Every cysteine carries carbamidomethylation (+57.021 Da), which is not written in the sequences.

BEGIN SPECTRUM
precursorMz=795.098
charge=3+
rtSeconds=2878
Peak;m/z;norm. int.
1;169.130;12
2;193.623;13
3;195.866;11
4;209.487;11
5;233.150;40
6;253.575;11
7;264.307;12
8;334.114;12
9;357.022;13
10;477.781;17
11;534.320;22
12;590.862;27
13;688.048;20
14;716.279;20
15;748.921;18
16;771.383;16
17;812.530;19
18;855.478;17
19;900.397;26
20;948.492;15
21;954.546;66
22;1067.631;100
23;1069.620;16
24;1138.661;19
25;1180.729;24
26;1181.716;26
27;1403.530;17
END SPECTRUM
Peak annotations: y_2 +TL (233.15); b_9 (954.55); b_9(2+) (477.78); b_10 +I (1067.63); b_10(2+) (534.32); b_11 +I (1180.73); b_11(2+) (590.86); b_18(2+) (948.49); y_8-H2O (771.38)
Top candidate: VMQSGKPLLIIAEDVDGEALATL
Estimated confidence: 0.60
Not ruled out: other, probability 0.40
Neutral mass: 2382.272 Da

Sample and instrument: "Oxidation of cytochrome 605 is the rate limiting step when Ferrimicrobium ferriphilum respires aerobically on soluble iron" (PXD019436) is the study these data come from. organism=Ferrimicrobium acidiphilum DSM 19497. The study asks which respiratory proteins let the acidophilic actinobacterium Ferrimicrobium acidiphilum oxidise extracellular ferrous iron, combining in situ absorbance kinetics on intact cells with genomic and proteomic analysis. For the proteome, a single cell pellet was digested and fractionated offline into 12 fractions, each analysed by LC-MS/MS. Sample conditions: strain: DSM 19497; material: cells. The proteins had been digested by trypsin. Peptides were fragmented with HCD and the spectra were recorded on Orbitrap Fusion.